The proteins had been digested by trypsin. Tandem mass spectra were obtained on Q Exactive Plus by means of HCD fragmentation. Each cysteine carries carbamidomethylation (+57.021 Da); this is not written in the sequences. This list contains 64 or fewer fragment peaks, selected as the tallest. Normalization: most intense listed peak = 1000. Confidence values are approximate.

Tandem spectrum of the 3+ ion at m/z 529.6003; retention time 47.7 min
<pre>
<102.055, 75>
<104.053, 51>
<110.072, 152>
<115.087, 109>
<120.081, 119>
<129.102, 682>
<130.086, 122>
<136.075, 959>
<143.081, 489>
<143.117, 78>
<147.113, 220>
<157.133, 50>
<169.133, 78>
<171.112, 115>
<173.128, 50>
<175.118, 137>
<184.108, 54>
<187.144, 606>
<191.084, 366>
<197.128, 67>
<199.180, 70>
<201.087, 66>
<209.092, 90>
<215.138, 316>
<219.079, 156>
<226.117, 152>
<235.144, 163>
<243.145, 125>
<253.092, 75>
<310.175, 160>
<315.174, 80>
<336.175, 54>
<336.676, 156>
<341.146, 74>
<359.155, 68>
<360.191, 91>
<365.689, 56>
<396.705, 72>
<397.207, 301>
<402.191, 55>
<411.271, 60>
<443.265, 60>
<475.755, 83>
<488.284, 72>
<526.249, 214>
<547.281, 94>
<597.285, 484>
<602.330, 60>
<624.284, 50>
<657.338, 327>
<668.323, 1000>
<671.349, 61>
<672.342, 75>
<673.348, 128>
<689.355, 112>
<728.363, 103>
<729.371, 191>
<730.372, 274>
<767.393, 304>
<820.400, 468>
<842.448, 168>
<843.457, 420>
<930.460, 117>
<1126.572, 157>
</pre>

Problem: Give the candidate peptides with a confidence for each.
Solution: SMNKPVYVAAESYK, 99%

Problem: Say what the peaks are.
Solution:
102.06: immonium E
104.05: immonium M
115.09: int(AA-CO)
129.10: y1-H2O
130.09: y1-NH3
136.08: immonium Y
143.08: int(AA)
143.12: int(VA-CO)
147.11: y1
169.13: int(PV-CO)
171.11: int(VA)
191.08: a2
197.13: int(PV)
201.09: int(AE)
219.08: b2
243.15: int(NK)
310.18: y2
359.16: int(AAES)
360.19: int(PVY)
397.21: y3
402.19: b7-NH3 2+
488.28: int(KPVY)
526.25: y4
597.29: y5
657.34: b6
668.32: y6
767.39: y7
820.40: b7
930.46: y8
1126.57: y10